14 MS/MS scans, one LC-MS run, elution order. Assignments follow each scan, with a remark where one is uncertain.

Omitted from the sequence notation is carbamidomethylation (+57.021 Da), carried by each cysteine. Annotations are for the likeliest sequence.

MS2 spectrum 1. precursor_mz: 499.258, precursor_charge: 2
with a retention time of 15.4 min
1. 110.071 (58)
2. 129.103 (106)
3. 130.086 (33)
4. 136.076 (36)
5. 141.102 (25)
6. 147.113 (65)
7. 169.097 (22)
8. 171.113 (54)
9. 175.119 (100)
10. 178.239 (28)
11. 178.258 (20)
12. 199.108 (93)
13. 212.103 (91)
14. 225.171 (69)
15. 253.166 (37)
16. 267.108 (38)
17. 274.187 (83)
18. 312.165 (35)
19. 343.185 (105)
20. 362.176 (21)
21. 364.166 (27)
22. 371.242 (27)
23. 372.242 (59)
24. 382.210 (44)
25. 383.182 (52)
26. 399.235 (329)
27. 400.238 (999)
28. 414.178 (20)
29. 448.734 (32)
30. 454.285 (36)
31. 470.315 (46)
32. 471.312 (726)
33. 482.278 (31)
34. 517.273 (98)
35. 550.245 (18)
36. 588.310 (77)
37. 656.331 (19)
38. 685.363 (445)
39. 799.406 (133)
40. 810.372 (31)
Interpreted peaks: 175.119: y1; 274.187: y2; 517.273: y5; 588.310: y6; 685.363: y7; 343.185: y7++; 799.406: y8; 448.734: y9++; 199.108: b2; 171.113: a2
Possible peptides:
- TPNPAGGEVR (very high, 99%)
Molecular formula: C41H68N14O15
Intensity explained: 28%
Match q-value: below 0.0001

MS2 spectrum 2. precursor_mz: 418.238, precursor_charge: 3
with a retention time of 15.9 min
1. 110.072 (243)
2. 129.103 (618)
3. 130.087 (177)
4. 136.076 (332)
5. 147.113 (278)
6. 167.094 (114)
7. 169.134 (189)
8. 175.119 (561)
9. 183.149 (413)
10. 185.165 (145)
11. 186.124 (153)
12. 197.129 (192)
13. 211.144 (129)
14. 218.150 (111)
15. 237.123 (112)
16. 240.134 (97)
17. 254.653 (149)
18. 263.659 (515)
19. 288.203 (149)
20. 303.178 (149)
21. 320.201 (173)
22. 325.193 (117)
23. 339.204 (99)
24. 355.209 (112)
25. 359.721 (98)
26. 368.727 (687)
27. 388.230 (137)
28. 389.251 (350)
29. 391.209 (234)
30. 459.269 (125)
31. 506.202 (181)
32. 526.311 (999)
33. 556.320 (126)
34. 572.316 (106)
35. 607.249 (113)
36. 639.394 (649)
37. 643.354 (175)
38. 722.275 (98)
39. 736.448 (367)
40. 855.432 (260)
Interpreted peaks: 175.119: y1; 388.230: y4; 459.269: y5; 556.320: y6; 643.354: y7; 855.432: y9; 185.165: a2
Possible peptides:
- VLGKPDSPAAAAR (very high, 99%)
Molecular formula: C54H93N17O17
Intensity explained: 15%
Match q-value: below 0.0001
Protein: dTTP/UTP pyrophosphatase (Moth_0535, Q2RL24)
Position in protein: 78-90
Apparently also in the isolation window: VPLHTLR [z=2] - 197.129: b2; 288.203: y2; 389.251: y3; 526.311: y4; 639.394: y5; 736.448: y6

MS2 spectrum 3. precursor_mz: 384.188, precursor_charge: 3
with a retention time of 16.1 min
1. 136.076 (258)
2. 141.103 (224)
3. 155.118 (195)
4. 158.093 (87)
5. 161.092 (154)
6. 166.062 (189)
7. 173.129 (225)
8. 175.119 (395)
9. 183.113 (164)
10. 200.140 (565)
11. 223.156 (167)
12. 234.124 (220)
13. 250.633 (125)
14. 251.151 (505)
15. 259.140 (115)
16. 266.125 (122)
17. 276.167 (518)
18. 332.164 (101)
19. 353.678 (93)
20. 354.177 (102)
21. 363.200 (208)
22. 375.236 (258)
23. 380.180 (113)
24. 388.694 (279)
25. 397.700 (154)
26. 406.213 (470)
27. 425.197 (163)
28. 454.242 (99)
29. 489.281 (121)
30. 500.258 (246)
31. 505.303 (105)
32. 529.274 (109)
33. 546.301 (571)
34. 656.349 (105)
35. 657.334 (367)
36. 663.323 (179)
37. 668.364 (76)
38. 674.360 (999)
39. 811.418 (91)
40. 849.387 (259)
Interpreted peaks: 175.119: y1; 363.200: y3; 500.258: y4; 250.633: y4++; 663.323: y5; 332.164: y5++; 849.387: y7; 425.197: y7++; 158.093: y1-NH3; 161.092: a2; 136.076: immonium Y
Possible peptides:
- TSLGEYHTSR (very high, 98%)
Molecular formula: C48H75N15O18
Intensity explained: 23%
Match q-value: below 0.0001

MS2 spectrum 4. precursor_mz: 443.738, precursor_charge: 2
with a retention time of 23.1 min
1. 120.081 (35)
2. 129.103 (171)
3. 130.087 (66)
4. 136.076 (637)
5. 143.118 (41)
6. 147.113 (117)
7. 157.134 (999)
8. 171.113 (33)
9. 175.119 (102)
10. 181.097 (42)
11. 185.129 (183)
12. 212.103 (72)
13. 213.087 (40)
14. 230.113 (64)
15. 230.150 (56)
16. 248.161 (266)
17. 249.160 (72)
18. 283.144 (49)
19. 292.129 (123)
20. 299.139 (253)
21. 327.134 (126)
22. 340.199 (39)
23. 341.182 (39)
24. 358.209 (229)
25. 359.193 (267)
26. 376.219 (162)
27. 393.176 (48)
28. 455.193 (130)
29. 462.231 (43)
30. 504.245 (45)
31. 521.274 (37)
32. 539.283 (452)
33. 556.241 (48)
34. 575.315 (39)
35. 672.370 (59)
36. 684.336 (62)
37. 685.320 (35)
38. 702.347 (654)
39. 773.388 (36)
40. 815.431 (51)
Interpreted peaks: 147.113: y1; 248.161: y2; 376.219: y3; 539.283: y4; 702.347: y5; 815.431: y6; 185.129: b2; 129.103: y1-H2O; 130.087: y1-NH3; 230.150: y2-H2O; 358.209: y3-H2O; 359.193: y3-NH3; 521.274: y4-H2O; 684.336: y5-H2O; 685.320: y5-NH3; 157.134: a2; 212.103: internal QT-H2O; 230.113: internal QT; 292.129: internal YQ; 299.139: internal YY-CO; 327.134: internal YY; 393.176: internal YQT; 455.193: internal YYQ; 556.241: internal YYQT; 136.076: immonium Y
Possible peptides:
- ALYYQTK (very high, 99%)
Molecular formula: C42H63N9O12
Intensity explained: 88%
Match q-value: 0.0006
Protein: Outer membrane protein-like protein (Moth_2342, Q2RG11)
Position in protein: 250-256

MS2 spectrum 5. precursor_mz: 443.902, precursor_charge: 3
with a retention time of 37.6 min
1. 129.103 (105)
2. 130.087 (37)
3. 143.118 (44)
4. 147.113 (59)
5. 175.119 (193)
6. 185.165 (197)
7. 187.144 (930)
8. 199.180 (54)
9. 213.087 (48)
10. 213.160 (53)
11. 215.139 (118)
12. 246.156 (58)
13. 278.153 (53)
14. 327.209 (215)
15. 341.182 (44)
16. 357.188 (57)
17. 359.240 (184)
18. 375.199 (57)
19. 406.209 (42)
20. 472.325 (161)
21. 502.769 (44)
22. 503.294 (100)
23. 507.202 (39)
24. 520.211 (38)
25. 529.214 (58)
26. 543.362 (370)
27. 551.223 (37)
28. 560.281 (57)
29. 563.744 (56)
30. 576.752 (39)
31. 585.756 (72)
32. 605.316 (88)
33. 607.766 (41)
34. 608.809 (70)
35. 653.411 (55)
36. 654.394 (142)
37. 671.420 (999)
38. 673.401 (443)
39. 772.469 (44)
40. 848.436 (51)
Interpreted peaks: 147.113: y1; 278.153: y2; 605.316: y5; 848.436: y7; 502.769: y9++; 560.281: y10++; 608.809: y11++; 406.209: y11+++; 129.103: y1-H2O; 130.087: y1-NH3
Possible peptides:
- LPDGVDKPMVMK (high, 90%)
Molecular formula: C58H100N14O17S2
Intensity explained: 11%
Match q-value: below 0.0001

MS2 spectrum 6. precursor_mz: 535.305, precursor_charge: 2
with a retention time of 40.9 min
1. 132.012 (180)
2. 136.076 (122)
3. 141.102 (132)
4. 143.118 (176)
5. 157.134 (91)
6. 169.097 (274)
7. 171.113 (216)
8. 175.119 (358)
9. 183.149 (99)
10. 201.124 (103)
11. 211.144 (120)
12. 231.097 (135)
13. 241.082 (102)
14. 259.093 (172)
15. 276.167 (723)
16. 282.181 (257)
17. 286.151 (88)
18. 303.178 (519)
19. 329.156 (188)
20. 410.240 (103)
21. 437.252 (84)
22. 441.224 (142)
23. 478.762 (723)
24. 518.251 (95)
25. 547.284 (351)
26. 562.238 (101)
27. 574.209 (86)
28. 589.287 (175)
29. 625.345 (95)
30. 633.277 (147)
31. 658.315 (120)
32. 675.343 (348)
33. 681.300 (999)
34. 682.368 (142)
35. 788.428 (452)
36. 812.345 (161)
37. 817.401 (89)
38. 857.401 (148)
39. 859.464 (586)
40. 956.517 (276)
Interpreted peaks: 175.119: y1; 276.167: y2; 547.284: y5; 675.343: y6; 788.428: y7; 859.464: y8; 956.517: y9; 478.762: y9++; 211.144: b2; 282.181: b3; 658.315: y6-NH3; 183.149: a2; 141.102: internal PA-CO; 169.097: internal PA; 410.240: internal PALQ
Possible peptides:
- IPALQGVDTR (very high, 99%)
Molecular formula: C46H80N14O15
Intensity explained: 52%
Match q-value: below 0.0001

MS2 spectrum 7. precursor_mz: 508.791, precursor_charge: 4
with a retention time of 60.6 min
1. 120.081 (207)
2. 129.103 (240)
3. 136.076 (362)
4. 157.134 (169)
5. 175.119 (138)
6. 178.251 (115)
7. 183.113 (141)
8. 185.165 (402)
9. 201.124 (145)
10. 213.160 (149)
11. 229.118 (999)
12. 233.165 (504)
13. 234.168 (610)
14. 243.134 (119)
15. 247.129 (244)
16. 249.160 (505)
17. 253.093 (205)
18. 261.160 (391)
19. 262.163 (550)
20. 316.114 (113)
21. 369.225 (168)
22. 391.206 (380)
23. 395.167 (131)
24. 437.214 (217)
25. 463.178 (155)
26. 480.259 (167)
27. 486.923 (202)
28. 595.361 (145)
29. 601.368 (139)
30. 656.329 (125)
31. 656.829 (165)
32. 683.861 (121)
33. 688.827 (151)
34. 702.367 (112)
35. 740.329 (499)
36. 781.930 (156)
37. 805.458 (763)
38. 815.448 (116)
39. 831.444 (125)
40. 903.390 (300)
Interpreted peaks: 175.119: y1; 683.861: y13++; 781.930: y15++; 229.118: b2; 201.124: a2
Possible peptides:
- VEIKPVGPGEGVIEDLKPR (low, 60%)

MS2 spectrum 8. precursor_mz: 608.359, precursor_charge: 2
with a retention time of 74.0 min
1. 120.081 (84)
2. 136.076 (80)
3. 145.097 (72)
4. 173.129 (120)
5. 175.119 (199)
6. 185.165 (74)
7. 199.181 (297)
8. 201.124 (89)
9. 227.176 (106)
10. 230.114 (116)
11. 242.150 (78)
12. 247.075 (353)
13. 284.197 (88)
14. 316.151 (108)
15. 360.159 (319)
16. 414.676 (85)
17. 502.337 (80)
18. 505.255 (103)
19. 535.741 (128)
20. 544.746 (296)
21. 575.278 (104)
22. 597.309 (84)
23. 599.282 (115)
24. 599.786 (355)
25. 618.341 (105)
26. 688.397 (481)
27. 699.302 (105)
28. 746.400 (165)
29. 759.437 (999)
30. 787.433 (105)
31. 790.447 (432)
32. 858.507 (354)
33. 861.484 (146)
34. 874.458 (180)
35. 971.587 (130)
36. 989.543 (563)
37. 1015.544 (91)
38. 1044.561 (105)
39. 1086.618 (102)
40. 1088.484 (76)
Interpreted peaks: 175.119: y1; 790.447: y6; 861.484: y7; 989.543: y9; 227.176: b2; 284.197: b3; 199.181: a2; 242.150: internal LGA; 136.076: immonium Y
Possible peptides:
- LLGAAPELYIR (very high, 99%)
Molecular formula: C57H94N14O15
Intensity explained: 26%
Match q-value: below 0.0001
Apparently also in the isolation window: MDLVAGETLIR [z=2] - 247.075: b2; 360.159: b3; 502.337: y4; 688.397: y6; 759.437: y7; 858.507: y8; 971.587: y9; 1086.618: y10

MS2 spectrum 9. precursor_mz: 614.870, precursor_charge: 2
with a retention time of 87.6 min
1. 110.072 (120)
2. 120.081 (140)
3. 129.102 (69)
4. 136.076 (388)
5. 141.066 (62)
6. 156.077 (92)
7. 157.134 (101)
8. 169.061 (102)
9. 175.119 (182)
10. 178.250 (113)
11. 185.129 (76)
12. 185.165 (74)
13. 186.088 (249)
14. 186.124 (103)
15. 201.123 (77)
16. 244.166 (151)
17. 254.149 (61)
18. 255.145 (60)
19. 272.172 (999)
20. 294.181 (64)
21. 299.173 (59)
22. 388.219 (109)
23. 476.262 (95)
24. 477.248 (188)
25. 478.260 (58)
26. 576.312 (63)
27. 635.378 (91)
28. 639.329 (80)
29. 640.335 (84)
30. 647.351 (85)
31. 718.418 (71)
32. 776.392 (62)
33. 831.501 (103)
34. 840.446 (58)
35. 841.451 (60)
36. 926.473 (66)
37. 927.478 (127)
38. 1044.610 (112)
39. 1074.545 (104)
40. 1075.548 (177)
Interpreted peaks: 244.166: y2; 718.418: y6; 831.501: y7; 1044.610: y10; 185.129: b2; 299.173: b4; 129.102: y1-H2O; 157.134: a2; 120.081: immonium F
Possible peptides:
- LAGGVLFVIDPK (high, 90%)
Molecular formula: C59H97N13O15
Intensity explained: 17%
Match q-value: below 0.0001

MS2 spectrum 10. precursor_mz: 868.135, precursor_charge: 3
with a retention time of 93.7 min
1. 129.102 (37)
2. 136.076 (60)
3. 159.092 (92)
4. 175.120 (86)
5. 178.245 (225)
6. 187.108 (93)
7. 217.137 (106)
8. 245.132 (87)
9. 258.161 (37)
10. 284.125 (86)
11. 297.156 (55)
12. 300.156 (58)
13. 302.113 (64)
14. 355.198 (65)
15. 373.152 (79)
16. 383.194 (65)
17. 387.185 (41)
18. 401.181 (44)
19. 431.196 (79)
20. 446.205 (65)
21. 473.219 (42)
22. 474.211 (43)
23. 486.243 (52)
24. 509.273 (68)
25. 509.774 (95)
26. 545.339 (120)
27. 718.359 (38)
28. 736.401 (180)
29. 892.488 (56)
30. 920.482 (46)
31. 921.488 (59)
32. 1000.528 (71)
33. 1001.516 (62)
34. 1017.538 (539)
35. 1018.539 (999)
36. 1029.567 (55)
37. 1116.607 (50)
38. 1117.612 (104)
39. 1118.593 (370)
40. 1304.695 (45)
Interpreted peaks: 175.120: y1; 736.401: y6; 892.488: y8; 1118.593: y10; 300.156: b3; 1029.567: b9; 136.076: immonium Y
Possible peptides:
- LGEPYKVELINDLPEGVPISTYR (high, 90%)
Molecular formula: C119H188N28O37
Intensity explained: 19%
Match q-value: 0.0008
Apparently also in the isolation window: MLADWVPPYDATVVR [z=2] - 245.132: b2; 431.196: b4; 545.339: y5; 920.482: y8; 1017.538: y9; 1116.607: y10

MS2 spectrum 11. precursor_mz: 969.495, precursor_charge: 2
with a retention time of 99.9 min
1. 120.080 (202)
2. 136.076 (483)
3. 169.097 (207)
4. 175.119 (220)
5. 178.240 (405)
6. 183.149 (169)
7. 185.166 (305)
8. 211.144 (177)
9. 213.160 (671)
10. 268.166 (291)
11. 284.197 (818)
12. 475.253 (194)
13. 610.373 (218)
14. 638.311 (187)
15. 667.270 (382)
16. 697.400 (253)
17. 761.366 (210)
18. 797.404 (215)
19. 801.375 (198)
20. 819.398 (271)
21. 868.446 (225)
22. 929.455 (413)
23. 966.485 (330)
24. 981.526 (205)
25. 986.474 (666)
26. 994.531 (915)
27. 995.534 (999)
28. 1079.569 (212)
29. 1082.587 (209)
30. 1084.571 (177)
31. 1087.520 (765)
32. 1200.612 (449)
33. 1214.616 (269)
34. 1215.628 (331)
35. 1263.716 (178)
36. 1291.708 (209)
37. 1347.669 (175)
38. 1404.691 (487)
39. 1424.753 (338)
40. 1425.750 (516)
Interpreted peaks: 175.119: y1; 761.366: y7; 929.455: y9; 986.474: y10; 1087.520: y11; 1200.612: y12; 1347.669: y13; 1404.691: y14; 120.080: immonium F; 136.076: immonium Y
Possible peptides:
- GIYSLGFLTGPAPAEASMR (high, 90%)
Molecular formula: C87H136N22O26S
Intensity explained: 29%
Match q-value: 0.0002
Apparently also in the isolation window: VLAIPDDKEIVAITPLGYPAESPVAAPR [z=3] - 213.160: b2; 284.197: b3; 697.400: y7; 981.526: b9; 994.531: y10; 1214.616: y12; 1424.753: y14

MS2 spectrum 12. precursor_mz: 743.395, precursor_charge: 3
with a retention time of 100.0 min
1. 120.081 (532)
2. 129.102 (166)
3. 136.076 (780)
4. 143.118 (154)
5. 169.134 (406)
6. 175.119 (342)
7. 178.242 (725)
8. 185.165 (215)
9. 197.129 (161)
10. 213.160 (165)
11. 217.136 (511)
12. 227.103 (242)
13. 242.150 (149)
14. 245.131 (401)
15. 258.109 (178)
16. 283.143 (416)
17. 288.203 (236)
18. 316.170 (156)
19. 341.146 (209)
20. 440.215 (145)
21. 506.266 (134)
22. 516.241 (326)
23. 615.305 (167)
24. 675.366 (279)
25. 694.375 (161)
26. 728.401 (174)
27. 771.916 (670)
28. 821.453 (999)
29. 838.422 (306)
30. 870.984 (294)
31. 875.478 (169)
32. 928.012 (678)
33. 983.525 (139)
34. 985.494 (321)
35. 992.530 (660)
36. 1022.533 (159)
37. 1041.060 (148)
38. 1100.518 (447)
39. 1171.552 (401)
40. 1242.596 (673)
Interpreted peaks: 175.119: y1; 288.203: y2; 506.266: y8++; 728.401: y12++; 771.916: y13++; 821.453: y14++; 870.984: y15++; 928.012: y16++; 992.530: y17++; 1041.060: y18++; 694.375: y18+++; 245.131: b2; 983.525: y17-H2O++; 217.136: a2; 227.103: internal PE; 341.146: internal PEN; 440.215: internal PENV; 120.081: immonium F
Possible peptides:
- FPENVVSIFIAPPDREELR (very high, 99%)
Molecular formula: C102H158N26O30
Intensity explained: 49%
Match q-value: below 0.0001
Apparently also in the isolation window: LMAADFYSGWGIR [z=2] - 316.170: b3; 838.422: y7; 985.494: y8; 1100.518: y9; 1171.552: y10; 1242.596: y11

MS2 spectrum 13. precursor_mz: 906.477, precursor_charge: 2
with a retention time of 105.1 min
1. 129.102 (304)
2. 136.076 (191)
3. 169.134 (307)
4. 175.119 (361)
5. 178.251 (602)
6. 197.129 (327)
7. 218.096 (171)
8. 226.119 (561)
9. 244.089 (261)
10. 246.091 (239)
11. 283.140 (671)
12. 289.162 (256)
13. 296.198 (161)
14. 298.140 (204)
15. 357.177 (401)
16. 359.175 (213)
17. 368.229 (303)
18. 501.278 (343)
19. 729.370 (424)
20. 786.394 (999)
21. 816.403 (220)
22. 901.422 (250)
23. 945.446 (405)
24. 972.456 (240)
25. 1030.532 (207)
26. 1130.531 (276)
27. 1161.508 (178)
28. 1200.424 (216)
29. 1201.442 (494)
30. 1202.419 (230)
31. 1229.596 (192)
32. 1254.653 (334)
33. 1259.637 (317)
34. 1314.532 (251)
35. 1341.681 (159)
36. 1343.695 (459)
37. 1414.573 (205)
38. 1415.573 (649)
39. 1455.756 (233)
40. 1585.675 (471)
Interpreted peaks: 175.119: y1; 729.370: y6; 816.403: y7; 1030.532: y9; 1259.637: y12; 1455.756: y14; 1341.681: y13-NH3
Possible peptides:
- WGLPVSAATLSPGDWVR (high, 90%)
Molecular formula: C84H126N22O23
Intensity explained: 14%
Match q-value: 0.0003

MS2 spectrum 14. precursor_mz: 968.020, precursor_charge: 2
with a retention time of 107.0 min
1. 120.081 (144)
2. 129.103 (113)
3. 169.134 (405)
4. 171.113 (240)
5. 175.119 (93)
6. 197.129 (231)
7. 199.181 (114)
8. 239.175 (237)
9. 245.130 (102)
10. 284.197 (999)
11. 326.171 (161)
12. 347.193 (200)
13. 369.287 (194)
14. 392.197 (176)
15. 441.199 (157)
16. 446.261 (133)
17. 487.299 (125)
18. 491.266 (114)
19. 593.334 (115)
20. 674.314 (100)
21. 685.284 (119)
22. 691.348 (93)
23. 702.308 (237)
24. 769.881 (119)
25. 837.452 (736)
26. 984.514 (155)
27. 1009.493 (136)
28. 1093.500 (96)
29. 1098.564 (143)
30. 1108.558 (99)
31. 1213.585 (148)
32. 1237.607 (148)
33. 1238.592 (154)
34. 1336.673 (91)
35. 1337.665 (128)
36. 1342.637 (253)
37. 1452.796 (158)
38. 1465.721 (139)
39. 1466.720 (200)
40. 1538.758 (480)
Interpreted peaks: 347.193: y3; 446.261: y4; 593.334: y5; 837.452: y7; 984.514: y8; 1213.585: y10; 1342.637: y11; 1538.758: y13; 769.881: y13++; 171.113: b2; 284.197: b3; 129.103: y1-H2O; 169.134: internal PV-CO; 197.129: internal PV; 245.130: internal FP; 326.171: internal PVE; 392.197: internal FPF; 441.199: internal PVED; 491.266: internal PFFV; 691.348: internal PFFVAE; 702.308: internal PVEDNF; 120.081: immonium F
Possible peptides:
- LGLIPVEDNFPFFVAEK (very high, 99%)
Molecular formula: C94H139N19O25
Intensity explained: 69%
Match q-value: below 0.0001

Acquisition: Sample: Moorella thermoacetica ATCC 39073. Experimental condition: strain: ATCC 39073. Digestion was done with trypsin. Instrument = Orbitrap Fusion Lumos; fragmentation = HCD.